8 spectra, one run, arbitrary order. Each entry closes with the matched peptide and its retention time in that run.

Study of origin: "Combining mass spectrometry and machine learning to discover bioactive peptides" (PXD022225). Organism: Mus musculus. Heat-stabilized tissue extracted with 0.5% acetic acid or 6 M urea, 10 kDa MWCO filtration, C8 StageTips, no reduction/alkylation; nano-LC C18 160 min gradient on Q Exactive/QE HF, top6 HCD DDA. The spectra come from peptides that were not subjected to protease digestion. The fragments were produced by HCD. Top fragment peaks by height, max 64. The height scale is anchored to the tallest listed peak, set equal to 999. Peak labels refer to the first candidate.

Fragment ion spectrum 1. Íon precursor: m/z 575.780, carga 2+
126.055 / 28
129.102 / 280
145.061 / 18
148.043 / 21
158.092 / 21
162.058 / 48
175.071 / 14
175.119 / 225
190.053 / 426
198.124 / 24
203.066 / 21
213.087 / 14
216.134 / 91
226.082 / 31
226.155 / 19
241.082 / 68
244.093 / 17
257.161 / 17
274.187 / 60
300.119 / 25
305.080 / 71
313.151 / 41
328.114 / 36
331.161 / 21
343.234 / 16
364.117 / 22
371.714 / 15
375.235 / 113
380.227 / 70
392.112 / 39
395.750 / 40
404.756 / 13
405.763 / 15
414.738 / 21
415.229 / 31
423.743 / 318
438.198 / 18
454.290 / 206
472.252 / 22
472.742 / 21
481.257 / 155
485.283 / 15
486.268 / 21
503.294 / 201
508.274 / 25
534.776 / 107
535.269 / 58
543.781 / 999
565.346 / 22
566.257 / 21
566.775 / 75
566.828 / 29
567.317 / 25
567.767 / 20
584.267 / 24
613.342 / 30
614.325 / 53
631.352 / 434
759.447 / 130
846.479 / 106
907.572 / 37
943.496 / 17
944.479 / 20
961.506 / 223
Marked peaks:
543.78: precursor-CH4SO++
631.35: y5+
190.05: b1+
423.74: y7++
175.12: y1+
961.51: y8+
503.29: y4+
481.26: y8++
759.45: y6+
375.24: y3+
846.48: y7+
216.13: int SK
566.78: precursor-H2O++
305.08: b2+
380.23: y6++
241.08: b2-CH4SO+
274.19: y2+
614.33: y5-NH3+
162.06: a1+
313.15: int DSK-H2O
392.11: b3+
328.11: b3-CH4SO+
415.23: y7-NH3++
613.34: y5-H2O+
584.27: b5-CH4SO+
198.12: int SK-H2O
364.12: a3+
472.25: y8-H2O++
331.16: int DSK
486.27: y4-NH3+
158.09: y1-NH3+
414.74: y7-H2O++
203.07: int DS
472.74: y8-NH3++
944.48: y8-NH3+
943.50: y8-H2O+
257.16: y2-NH3+
485.28: y4-H2O+
371.71: y6-NH3++
175.07: int DS-CO
Candidates: {"(+42.01)-M(+15.99)DSKQQTVR": "confident"}
tR = 6.3 min

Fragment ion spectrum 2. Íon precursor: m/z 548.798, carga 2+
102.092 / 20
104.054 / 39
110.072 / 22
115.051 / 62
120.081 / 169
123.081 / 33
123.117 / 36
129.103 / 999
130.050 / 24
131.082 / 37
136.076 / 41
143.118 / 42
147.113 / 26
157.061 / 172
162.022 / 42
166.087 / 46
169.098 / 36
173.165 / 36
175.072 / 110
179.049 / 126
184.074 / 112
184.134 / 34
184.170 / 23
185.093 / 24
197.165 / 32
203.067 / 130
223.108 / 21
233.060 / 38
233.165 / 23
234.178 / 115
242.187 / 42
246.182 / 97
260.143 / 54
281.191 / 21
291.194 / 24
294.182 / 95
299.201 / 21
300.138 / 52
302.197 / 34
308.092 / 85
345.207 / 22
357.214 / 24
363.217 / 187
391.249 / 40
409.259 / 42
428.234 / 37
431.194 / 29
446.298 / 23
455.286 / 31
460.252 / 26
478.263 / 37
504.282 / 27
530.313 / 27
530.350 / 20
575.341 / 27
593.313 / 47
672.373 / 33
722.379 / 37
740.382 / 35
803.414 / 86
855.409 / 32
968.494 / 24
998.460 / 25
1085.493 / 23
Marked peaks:
120.08: imm F
294.18: y2+
803.41: b7+
593.31: y5+
166.09: y1+
242.19: b2+
104.05: imm M
740.38: y6+
672.37: b6+
855.41: y7+
504.28: b4+
968.49: y8+
357.21: b3+
Candidates: {"KLDFPAMKF": "confident"}
tR = 97.6 min

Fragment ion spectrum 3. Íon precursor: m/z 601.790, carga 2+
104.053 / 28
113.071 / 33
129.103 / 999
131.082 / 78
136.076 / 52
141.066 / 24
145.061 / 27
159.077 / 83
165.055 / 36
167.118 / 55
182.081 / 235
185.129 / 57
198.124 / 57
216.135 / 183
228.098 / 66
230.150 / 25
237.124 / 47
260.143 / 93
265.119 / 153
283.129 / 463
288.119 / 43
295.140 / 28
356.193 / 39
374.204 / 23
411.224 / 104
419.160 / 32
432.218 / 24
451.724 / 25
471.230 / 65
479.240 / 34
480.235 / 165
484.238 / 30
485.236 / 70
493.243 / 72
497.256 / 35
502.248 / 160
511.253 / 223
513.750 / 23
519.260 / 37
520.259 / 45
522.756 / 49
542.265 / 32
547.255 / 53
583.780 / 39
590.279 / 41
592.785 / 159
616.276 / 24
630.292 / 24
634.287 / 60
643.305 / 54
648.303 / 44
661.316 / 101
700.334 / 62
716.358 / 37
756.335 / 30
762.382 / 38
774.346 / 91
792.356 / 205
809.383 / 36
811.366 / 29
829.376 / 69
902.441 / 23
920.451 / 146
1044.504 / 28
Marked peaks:
283.13: y2+
182.08: y1+
511.25: b10++
792.36: b8+
216.14: int SK
502.25: b10-H2O++
592.79: precursor-H2O++
265.12: y2-H2O+
920.45: b9+
411.22: y3+
661.32: b7+
260.14: int MK
774.35: b8-H2O+
159.08: b2+
131.08: a2+
485.24: b5-H2O+
829.38: y7+
228.10: b3-H2O+
700.33: y6+
198.12: int SK-H2O
643.31: b7-H2O+
136.08: imm Y
522.76: y9++
288.12: int ESA
590.28: b6+
356.19: b4-H2O+
479.24: y8++
419.16: int ESAM
542.27: y4+
811.37: y7-H2O+
1044.50: y9+
104.05: imm M
451.72: b9-H2O++
230.15: int KT
141.07: b2-H2O+
902.44: b9-H2O+
374.20: b4+
513.75: y9-H2O++
Candidates: {"GTSKESAMKTY": "confident"}
tR = 10.1 min

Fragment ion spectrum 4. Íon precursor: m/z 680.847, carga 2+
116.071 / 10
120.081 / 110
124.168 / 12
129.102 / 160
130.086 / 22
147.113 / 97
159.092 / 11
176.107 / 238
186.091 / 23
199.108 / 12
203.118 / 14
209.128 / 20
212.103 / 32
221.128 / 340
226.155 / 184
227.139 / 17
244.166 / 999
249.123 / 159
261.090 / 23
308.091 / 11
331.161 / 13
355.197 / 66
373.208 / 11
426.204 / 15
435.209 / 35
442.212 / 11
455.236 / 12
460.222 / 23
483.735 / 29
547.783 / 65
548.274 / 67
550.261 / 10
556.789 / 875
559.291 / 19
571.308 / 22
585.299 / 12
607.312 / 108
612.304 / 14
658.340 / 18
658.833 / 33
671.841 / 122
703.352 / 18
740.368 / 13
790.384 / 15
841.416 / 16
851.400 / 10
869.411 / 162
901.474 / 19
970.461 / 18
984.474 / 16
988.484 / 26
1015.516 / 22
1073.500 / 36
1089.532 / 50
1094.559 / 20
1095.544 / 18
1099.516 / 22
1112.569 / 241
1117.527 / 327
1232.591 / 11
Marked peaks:
244.17: y2+
556.79: y10++
221.13: a2+
1117.53: b10+
1112.57: y10+
226.16: y2-H2O+
129.10: y1-H2O+
249.12: b2+
671.84: precursor-H2O++
120.08: imm F
607.31: y11++
147.11: y1+
548.27: y10-NH3++
355.20: y3-H2O+
547.78: y10-H2O++
1089.53: a10+
212.10: int PN
988.48: b9+
460.22: b4+
130.09: y1-NH3+
1099.52: b10-H2O+
1015.52: y9+
571.31: y5+
1094.56: y10-H2O+
901.47: y8+
658.34: y6+
703.35: b6+
1095.54: y10-NH3+
227.14: y2-NH3+
790.38: b7+
455.24: int PNSR
199.11: int TP
373.21: y3+
442.21: b4-H2O+
550.26: b10-H2O++
Candidates: {"FTPNSRSPTEPK": "confident"}
tR = 11.9 min

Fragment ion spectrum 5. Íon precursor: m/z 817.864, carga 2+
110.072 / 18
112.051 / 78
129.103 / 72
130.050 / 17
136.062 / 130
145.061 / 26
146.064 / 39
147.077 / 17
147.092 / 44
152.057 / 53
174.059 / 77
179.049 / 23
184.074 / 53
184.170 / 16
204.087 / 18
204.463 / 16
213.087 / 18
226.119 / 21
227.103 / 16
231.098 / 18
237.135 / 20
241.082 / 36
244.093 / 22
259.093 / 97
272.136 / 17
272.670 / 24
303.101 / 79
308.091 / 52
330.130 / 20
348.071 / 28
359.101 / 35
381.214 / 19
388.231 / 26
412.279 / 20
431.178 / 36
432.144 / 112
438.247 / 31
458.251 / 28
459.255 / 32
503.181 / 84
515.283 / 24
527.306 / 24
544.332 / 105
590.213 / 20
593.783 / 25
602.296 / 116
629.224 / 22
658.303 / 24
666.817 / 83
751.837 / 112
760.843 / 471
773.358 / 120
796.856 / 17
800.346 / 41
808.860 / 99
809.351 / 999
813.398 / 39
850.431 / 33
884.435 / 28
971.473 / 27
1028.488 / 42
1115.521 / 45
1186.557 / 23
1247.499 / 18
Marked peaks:
809.35: precursor-NH3++
602.30: y12++
432.14: b3+
751.84: b14++
544.33: y4+
808.86: precursor-H2O++
259.09: int EE
503.18: b4+
666.82: y13++
303.10: b2+
174.06: b1+
1115.52: y11-NH3+
1028.49: y10-NH3+
813.40: y7-NH3+
146.06: a1+
241.08: int EE-H2O
884.44: y8-NH3+
971.47: y9-NH3+
145.06: int SG
388.23: y3+
593.78: y12-NH3++
658.30: y13-NH3++
527.31: y4-NH3+
1186.56: y12-NH3+
629.22: b6-H2O+
330.13: int EEA
412.28: int RVR
590.21: b5+
1247.50: b12+
231.10: int EE-CO
272.14: y2-NH3+
Candidates: {"(+42.01)-MEEASGSAGNDRVRN": "confident"}
tR = 18.4 min

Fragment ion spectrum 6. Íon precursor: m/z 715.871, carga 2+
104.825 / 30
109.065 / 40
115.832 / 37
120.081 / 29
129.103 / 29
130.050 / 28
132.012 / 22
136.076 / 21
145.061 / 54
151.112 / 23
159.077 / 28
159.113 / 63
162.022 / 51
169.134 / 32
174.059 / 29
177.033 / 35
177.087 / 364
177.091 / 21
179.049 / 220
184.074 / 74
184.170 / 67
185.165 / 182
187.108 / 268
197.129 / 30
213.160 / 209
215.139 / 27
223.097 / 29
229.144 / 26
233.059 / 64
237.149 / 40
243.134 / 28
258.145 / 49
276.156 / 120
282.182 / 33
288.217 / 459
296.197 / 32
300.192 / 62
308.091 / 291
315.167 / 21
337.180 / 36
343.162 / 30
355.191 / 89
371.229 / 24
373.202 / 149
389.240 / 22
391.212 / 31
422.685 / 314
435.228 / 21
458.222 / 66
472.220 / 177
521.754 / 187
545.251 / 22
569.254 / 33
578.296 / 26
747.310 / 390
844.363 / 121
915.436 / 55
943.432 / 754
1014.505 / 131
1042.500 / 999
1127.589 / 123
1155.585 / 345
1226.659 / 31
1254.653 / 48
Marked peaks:
1042.50: b9+
943.43: b8+
747.31: b6+
177.09: y2+
1155.59: b10+
422.69: b7++
187.11: int VS
213.16: int VI
521.75: b9++
185.17: int VI-CO
472.22: b8++
1014.51: a9+
1127.59: a10+
844.36: b7+
276.16: y3+
159.11: int VS-CO
300.19: int IVS
915.44: a8+
258.15: y3-H2O+
1254.65: b11+
282.18: int IVS-H2O
169.13: int PV-CO
296.20: int PVV
1226.66: a11+
197.13: int PV
174.06: b1+
159.08: y2-H2O+
578.30: b10++
371.23: y4-H2O+
389.24: y4+
545.25: b4+
Candidates: {"(+42.01)-MNTRSDPVVIVSA": "confident"}
tR = 66.4 min

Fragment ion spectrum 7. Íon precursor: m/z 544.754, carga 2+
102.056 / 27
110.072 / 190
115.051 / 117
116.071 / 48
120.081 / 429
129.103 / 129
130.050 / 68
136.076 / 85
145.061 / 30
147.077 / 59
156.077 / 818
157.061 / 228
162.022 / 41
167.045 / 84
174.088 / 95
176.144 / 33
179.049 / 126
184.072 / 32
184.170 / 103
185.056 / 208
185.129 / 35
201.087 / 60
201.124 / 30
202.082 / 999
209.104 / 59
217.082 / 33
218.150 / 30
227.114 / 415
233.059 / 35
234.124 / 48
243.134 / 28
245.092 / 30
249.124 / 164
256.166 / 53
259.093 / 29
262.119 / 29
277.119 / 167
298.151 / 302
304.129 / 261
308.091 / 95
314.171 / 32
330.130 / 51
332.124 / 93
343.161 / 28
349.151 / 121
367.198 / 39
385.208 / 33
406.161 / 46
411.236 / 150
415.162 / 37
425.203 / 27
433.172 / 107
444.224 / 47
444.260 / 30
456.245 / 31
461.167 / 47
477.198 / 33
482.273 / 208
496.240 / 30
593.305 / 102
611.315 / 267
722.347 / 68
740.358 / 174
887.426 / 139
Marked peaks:
202.08: b2+
156.08: y1+
120.08: imm F
227.11: y2+
298.15: y3+
611.32: y6+
482.27: y5+
185.06: b2-NH3+
110.07: imm H
740.36: y7+
277.12: int FE
249.12: int FE-CO
411.24: y4+
887.43: y8+
349.15: b3+
593.31: y6-H2O+
174.09: a2+
332.12: b3-NH3+
722.35: y7-H2O+
201.09: int EA
209.10: y2-H2O+
256.17: int ALA
330.13: int EEA
234.12: int NF-CO
461.17: b4-NH3+
406.16: int FEE
185.13: int AL
385.21: int EALA
477.20: int FEEA
184.07: b2-H2O+
314.17: int EAL
262.12: int NF
259.09: int EE
102.06: imm E
Candidates: {"SNFEEALAAH": "confident"}
tR = 38.7 min

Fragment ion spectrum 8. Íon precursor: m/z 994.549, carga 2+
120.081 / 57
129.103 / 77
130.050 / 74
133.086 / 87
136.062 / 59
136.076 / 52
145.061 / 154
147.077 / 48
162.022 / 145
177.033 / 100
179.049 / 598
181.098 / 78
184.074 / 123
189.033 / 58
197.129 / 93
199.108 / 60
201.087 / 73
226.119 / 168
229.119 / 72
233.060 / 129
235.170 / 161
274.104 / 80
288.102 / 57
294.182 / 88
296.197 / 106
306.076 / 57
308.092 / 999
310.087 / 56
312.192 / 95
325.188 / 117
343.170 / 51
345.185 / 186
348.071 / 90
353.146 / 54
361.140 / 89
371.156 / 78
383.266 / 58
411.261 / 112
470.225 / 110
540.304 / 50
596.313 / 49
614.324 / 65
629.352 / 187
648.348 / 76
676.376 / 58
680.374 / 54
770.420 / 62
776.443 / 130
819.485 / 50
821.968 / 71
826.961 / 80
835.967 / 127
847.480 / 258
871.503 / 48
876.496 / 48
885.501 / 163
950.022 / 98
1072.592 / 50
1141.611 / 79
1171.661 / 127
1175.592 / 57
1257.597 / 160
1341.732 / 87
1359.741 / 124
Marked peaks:
847.48: b7+
629.35: y6+
885.50: b16++
776.44: b6+
835.97: b15++
1171.66: b10+
1359.74: b12+
325.19: int PQV
411.26: int PTLV
950.02: b17++
312.19: int PTL
294.18: int PTL-H2O
1341.73: b12-H2O+
826.96: b15-H2O++
1141.61: y11+
648.35: b5+
201.09: y2-H2O+
770.42: b14-H2O++
680.37: b12++
136.08: imm Y
540.30: int PTLVE
819.49: a7+
1072.59: b9+
876.50: b16-H2O++
Candidates: {"VRYTQKAPQVSTPTLVEA": "confident"}
tR = 69.1 min